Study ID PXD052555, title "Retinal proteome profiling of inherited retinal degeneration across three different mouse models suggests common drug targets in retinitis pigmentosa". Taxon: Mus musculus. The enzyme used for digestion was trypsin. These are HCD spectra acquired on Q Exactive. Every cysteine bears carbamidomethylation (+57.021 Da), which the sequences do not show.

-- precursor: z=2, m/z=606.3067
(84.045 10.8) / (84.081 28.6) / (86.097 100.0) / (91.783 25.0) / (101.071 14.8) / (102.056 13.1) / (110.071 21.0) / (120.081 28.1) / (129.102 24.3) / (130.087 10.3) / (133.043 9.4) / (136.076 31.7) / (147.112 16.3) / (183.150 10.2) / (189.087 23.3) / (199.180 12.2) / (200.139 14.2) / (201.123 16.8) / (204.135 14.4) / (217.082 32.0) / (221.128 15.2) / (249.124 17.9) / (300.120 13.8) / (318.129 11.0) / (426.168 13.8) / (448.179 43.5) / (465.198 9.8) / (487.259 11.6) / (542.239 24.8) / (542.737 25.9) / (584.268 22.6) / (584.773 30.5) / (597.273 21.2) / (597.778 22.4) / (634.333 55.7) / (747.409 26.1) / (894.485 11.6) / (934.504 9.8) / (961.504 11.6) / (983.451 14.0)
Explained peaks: 84.045 E-H2O immonium | 86.097 L/I immonium | 101.071 Q immonium | 102.056 E immonium | 120.081 F immonium | 189.087 a2 | 217.082 b2 | 300.120 b3-H2O | 318.129 b3 | 465.198 b4 | 487.259 y4 | 634.333 y5 | 747.409 y6 | 894.485 y7
Best hit: SETFIFQSPR (prob. 0.99)
PTMs: none | Elemental formula: C55H82N14O17 | Calculated mass: 1210.5982 Da | Share of listed intensity explained: 42% | From protein: AP complex subunit sigma (Ap3s1, A0A286YDU3) | Protein's organism: Mus musculus | Order taken from the database: S1-E2, Q7-R10